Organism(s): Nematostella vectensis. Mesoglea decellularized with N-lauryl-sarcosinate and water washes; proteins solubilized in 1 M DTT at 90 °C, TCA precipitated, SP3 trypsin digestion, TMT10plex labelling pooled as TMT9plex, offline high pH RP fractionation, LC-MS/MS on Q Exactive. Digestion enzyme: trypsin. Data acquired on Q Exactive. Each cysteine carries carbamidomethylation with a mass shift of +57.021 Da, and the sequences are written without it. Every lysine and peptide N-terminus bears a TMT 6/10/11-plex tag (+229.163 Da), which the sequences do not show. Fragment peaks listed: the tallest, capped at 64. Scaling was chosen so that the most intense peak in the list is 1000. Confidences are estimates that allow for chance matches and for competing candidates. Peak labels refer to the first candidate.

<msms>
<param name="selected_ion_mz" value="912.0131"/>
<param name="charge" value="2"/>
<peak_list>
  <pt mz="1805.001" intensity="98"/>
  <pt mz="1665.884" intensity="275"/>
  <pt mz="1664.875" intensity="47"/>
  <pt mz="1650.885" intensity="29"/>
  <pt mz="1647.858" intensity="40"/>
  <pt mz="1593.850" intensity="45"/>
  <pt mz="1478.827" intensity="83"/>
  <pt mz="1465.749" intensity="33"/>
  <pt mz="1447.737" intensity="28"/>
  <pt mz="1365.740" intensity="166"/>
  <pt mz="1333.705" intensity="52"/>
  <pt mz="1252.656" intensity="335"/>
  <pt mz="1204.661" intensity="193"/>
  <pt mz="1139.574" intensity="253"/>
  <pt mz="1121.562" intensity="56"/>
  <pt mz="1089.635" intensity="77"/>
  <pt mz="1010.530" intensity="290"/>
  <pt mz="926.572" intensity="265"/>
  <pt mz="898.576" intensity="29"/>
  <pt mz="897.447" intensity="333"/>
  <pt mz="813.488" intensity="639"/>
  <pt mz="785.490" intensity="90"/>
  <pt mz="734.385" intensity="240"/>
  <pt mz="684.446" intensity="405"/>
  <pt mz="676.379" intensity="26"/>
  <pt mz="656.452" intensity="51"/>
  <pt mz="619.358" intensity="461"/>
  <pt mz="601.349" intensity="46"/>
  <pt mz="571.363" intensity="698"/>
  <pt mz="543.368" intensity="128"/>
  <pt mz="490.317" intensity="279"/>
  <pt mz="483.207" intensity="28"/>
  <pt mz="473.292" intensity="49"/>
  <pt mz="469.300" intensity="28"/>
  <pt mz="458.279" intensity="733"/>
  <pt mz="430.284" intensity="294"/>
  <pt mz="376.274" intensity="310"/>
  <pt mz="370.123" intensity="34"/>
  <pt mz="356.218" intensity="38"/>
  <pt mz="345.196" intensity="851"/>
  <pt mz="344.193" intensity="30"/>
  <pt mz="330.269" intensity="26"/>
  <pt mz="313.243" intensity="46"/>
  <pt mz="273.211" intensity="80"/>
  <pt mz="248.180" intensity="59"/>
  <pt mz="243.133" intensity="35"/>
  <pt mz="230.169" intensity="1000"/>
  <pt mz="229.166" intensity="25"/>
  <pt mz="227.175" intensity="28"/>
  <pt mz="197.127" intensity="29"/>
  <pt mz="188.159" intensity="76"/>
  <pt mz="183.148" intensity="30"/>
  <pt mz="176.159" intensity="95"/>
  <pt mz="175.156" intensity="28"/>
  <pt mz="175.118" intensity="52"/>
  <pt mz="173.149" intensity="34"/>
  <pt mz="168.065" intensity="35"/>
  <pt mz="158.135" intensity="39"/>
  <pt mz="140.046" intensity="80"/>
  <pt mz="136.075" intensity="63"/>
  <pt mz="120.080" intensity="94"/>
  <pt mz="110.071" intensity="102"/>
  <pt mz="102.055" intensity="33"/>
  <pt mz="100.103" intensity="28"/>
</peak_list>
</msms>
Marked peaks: {"376.274": "y1", "490.317": "y2", "619.358": "y3", "734.385": "y4", "897.447": "y5", "1010.530": "y6", "1139.574": "y7", "1252.656": "y8", "1365.740": "y9", "1478.827": "y10", "345.196": "b1", "458.279": "b2", "571.363": "b3", "684.446": "b4", "813.488": "b5", "926.572": "b6", "1089.635": "b7", "1204.661": "b8", "1333.705": "b9", "1447.737": "b10", "473.292": "y2-NH3", "601.349": "y3-H2O", "1121.562": "y7-H2O", "430.284": "a2", "543.368": "a3", "656.452": "a4", "785.490": "a5", "898.576": "a6", "227.175": "II internal", "243.133": "LE internal", "356.218": "ILE internal", "469.300": "IILE internal", "102.055": "imm. E", "136.075": "imm. Y", "230.169": "cleaved tag"}
Peptide call: DIILEIYDENK, almost certain
Modified residues: only the fixed ones
Chemical formula: C77[13C]8H137N15[15N]2O26
Backbone bonds with an ion: 10 of 10
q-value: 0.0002
Protein: EF-hand domain-containing protein (NEMVEDRAFT_v1g240187, A7RRJ7)
Location: 241-251
Protein's organism: Nematostella vectensis